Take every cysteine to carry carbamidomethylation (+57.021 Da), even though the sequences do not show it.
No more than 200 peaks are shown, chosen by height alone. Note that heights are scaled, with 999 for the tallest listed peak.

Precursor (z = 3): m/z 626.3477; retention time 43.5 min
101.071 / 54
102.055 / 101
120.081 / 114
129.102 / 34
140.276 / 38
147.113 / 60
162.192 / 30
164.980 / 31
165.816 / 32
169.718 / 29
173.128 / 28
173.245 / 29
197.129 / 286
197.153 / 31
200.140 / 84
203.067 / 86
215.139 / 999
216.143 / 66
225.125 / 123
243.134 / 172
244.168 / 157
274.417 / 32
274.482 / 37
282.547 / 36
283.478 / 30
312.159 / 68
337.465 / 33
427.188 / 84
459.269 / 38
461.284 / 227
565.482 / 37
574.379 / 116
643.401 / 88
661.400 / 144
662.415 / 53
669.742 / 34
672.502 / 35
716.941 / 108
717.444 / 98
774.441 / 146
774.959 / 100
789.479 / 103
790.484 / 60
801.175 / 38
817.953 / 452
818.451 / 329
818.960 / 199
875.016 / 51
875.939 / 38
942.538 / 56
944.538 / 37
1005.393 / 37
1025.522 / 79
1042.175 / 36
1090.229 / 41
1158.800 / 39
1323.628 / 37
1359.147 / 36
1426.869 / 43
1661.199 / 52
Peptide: ELSDFLRVQQSLGTRK
Assignment confidence: 90%
Precursor error: +2.5 ppm; Bond coverage: 5 of 15; Source protein: eIF5-mimic protein 1 (BZW2, Q9Y6E2); Protein positions: 241-256; Taxon: Homo sapiens; Residues the ladder does not order: E1-L2, D4-Q10, S11-L12, G13-R15
Matched peaks: 147.113 y1+, 461.284 y4+, 661.400 y6+, 774.441 y13++, 817.953 y14++, 243.134 b2+, 129.102 y1-H2O+, 225.125 b2-H2O+, 312.159 b3-H2O+, 427.188 b4-H2O+, 102.055 a1+, 215.139 a2+, 203.067 int SD, 101.071 imm(Q), 120.081 imm(F), 216.143 a2+ M+1, 818.451 y14++ M+1, 818.960 y14++ M+2

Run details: The biological source of the sample is Homo sapiens. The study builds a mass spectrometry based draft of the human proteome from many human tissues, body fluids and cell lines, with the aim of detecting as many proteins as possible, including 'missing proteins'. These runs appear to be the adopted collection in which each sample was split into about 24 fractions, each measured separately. Proteolysis: trypsin. Fragmentation by HCD.